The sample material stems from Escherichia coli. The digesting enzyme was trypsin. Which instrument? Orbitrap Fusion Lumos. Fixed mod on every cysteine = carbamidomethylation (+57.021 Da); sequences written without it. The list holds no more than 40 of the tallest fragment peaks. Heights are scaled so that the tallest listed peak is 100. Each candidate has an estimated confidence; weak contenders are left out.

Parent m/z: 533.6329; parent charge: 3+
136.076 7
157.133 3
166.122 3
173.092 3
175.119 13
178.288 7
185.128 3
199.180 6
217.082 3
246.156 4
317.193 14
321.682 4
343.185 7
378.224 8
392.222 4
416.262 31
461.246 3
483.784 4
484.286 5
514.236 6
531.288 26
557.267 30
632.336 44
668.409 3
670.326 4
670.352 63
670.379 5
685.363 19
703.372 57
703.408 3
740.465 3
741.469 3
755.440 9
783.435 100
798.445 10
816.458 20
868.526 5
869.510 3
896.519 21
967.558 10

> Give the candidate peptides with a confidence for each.
* DGRLDILIATDVAAR, 99%

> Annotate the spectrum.
175.12 (y1), 246.16 (y2), 317.19 (y3), 416.26 (y4), 531.29 (y5), 632.34 (y6), 703.37 (y7), 816.46 (y8), 557.27 (b5), 670.35 (b6), 783.44 (b7), 392.22 (b7++), 896.52 (b8), 967.56 (b9), 484.29 (b9++), 685.36 (y7-H2O), 343.19 (y7-H2O++), 798.45 (y8-H2O), 755.44 (a7), 868.53 (a8), 157.13 (int. IA-CO), 173.09 (int. AT), 185.13 (int. IA), 217.08 (int. TD)

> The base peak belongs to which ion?
The peak at m/z 783.435 belongs to b7, i.e. the first 7 residues (DGRLDIL), charge 1+.

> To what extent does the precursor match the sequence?
Computed m/z 533.6335, giving -1.2 ppm error.

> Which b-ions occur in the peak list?
b5, b6, b7, b8 and b9.